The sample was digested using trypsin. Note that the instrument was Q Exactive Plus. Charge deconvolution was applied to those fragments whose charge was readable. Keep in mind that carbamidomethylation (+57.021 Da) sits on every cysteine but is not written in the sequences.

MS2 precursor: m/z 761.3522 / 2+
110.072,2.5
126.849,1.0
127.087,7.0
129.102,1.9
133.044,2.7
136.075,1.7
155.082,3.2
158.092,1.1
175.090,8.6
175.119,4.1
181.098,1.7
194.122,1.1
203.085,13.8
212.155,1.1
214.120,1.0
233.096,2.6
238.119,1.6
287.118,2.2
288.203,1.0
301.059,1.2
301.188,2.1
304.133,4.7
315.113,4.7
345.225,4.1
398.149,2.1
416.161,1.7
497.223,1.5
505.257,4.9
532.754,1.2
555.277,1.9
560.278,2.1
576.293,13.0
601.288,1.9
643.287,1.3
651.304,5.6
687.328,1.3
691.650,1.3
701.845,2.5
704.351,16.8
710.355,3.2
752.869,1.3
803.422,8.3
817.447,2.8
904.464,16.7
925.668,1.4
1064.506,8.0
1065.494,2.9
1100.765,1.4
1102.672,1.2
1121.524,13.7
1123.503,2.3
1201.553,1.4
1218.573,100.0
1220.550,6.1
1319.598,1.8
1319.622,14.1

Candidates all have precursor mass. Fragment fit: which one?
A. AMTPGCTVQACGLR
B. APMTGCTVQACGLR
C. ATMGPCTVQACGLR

Option A.

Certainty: 0.99
Labelled peaks:
PG-CO internal	127.087
imm. C(cam)	133.044
PG internal	155.082
y1-NH3	158.092
a2	175.090
y1	175.119
b2	203.085
MT internal	233.096
y2	288.203
b3	304.133
PGC internal	315.113
y3	345.225
TPGC internal	416.161
y4	505.257
y9++	532.754
y5	576.293
PGCTVQ internal	643.287
y12-H2O++	651.304
y6-NH3	687.328
y6	704.351
y7	803.422
y8	904.464
y9	1064.506
y10	1121.524
y11-NH3	1201.553
y11	1218.573
y12	1319.622